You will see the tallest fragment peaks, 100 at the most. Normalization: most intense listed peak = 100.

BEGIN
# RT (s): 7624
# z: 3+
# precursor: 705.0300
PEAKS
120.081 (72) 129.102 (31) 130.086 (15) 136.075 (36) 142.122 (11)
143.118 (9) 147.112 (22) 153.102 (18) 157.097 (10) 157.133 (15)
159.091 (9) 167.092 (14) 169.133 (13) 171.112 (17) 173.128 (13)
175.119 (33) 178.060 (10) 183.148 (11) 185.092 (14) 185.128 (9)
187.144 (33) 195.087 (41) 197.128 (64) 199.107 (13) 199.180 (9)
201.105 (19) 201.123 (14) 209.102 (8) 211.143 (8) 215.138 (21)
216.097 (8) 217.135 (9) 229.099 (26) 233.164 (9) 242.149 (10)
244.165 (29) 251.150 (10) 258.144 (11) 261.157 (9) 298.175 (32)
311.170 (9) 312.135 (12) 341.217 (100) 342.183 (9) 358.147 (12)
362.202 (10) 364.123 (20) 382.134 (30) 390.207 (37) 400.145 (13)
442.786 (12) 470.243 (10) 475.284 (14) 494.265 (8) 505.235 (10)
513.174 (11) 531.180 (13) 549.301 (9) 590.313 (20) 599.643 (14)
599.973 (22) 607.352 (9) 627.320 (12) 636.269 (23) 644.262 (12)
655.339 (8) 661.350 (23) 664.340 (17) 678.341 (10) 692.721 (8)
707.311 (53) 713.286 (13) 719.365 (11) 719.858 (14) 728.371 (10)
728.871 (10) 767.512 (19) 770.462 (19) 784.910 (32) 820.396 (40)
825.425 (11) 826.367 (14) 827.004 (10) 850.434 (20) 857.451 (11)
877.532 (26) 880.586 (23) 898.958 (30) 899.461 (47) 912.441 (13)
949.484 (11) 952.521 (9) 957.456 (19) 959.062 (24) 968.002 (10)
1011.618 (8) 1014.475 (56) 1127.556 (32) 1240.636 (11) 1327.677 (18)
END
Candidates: {"LTTPMLQSLLGHLAMDSQR isolated at M+1": 0.90}
Chemical formula: C90H154N26O28S2
Monoisotopic mass: 2111.0867 Da
Explained intensity: 39%
Cleavages seen: 16 of 18
Protein match: Telomere length regulation protein TEL2 homolog (TELO2, Q9Y4R8)
Residues: 310-328
Taxon: Homo sapiens
Precursor neutral mass: 2112.068 Da (M+1 peak)
Marked peaks: 175.119 (y1), 187.144 (a2), 197.128 (b2-H2O), 215.138 (b2), 298.175 (b3-H2O), 342.183 (int(PML)), 390.207 (y3), 470.243 (int(PMLQ)), 505.235 (y4), 599.643 (y16³⁺), 599.973 (y16³⁺ M+1), 636.269 (y5), 655.339 (y12-H2O²⁺), 664.340 (y12²⁺), 707.311 (y6), 719.365 (y13-H2O²⁺), 719.858 (y13-NH3²⁺), 728.371 (y13²⁺), 728.871 (y13²⁺ M+1), 784.910 (y14²⁺), 820.396 (y7), 850.434 (y15²⁺), 898.958 (y16²⁺), 899.461 (y16²⁺ M+1), 949.484 (y17²⁺), 957.456 (y8), 1014.475 (y9), 1127.556 (y10), 1240.636 (y11), 1327.677 (y12)

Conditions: Organism of origin: Homo sapiens. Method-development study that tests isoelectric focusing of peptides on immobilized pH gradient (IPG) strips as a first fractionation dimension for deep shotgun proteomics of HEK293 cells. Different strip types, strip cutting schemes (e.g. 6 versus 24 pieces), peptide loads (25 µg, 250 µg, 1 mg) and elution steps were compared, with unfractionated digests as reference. Sample details: run type: fraction series; strain: HEK293; material: cells; dose: 1 mg peptide; fraction: 04. Digested with trypsin. The data were collected using HCD fragmentation.